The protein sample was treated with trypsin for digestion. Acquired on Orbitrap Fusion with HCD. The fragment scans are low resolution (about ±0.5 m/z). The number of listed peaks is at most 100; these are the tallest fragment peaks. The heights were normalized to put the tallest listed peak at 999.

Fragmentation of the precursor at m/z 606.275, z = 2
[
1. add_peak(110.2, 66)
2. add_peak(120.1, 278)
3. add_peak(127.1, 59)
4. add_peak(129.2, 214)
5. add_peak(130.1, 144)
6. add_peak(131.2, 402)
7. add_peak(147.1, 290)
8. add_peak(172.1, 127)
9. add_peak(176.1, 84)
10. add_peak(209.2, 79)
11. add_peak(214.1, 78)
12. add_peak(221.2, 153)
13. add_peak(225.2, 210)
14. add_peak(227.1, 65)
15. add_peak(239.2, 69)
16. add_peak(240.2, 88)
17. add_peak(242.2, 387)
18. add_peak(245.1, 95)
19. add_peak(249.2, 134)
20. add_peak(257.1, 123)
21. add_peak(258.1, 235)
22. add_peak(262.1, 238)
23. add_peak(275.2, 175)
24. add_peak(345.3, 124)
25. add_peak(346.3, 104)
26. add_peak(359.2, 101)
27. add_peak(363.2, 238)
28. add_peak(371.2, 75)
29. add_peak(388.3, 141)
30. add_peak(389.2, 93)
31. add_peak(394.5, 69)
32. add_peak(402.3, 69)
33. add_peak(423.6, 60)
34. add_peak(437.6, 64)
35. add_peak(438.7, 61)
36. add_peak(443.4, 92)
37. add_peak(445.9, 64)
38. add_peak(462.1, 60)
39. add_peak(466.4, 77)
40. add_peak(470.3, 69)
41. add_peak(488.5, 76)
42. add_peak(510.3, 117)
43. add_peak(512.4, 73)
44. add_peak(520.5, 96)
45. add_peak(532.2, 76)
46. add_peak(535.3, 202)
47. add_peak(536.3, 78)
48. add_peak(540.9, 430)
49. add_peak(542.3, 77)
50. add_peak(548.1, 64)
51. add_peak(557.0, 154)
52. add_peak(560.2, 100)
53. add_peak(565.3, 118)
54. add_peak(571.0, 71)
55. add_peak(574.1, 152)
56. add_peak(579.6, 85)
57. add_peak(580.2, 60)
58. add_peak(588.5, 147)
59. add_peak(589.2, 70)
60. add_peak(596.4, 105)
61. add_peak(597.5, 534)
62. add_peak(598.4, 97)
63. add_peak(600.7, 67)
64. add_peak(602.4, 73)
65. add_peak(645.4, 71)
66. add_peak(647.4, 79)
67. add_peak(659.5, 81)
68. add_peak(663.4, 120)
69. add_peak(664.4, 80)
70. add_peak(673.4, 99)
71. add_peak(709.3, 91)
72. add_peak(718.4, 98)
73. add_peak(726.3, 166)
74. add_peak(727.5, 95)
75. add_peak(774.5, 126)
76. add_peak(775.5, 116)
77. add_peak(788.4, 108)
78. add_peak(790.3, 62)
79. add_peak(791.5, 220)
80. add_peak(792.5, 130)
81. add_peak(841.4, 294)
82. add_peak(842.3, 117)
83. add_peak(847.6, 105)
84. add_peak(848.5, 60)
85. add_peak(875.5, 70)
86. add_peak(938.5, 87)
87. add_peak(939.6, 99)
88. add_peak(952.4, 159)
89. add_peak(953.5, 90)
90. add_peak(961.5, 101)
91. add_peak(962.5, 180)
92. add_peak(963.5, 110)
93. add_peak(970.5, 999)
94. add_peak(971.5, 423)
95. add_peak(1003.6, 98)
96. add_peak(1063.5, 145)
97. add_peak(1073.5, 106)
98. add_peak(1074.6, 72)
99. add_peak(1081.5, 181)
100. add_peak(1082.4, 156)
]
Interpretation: LQEDESFTN[Deamidated]K
P(correct): 99%
Other candidates: none found
Mods: deamidation on N9
Monoisotopic mass: 1210.5354 Da
Explained intensity: 44%
Backbone bonds with an ion: 7 of 9
Residues the ladder does not order: L1-Q2, E5-S6
Fragment annotation:
147.1  y1
262.1  y2
363.2  y3
510.3  y4
726.3  y6
841.4  y7
970.5  y8
242.2  b2
371.2  b3
129.2  y1-H2O
245.1  y2-NH3
345.3  y3-H2O
580.2  y5-NH3
709.3  y6-NH3
952.4  y8-H2O
1081.5  y9-NH3
540.9  y9-H2O(2+)
225.2  b2-NH3
214.1  a2
597.5  precursor-H2O(2+)
120.1  imm(F)
727.5  y6 isotope
842.3  y7 isotope
953.5  y8-H2O isotope
971.5  y8 isotope
1082.4  y9-NH3 isotope